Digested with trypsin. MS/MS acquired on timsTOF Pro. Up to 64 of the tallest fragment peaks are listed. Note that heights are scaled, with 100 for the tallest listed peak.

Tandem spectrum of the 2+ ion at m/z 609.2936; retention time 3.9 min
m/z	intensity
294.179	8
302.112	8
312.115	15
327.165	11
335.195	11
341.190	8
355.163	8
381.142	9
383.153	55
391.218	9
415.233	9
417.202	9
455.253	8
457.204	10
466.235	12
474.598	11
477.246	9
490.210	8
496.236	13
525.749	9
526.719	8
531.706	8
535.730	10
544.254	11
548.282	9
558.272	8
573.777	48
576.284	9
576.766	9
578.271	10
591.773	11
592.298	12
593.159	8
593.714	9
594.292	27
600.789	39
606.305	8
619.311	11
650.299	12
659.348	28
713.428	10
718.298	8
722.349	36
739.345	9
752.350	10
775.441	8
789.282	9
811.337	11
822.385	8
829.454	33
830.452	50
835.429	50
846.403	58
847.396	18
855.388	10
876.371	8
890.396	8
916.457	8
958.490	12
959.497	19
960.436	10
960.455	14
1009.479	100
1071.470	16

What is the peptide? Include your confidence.
#1 AHC(pam)IQQMTSK - very high

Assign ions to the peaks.
335.20 = y_3 | 466.24 = y_4 | 594.29 = y_5 | 722.35 = y_6 | 835.43 = y_7 | 1009.48 = y_8 | 573.78 = y_9(2+) | 383.15 = b_3 | 496.24 = b_4 | 752.35 = b_6 | 1071.47 = b_9 | 576.28 = y_5-18 | 600.79 = parent-17(2+) | 544.25 = internal-C(pam)IQQ

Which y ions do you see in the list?
y3, y4, y5, y6, y7, y8 and y9.

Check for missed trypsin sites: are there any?
No.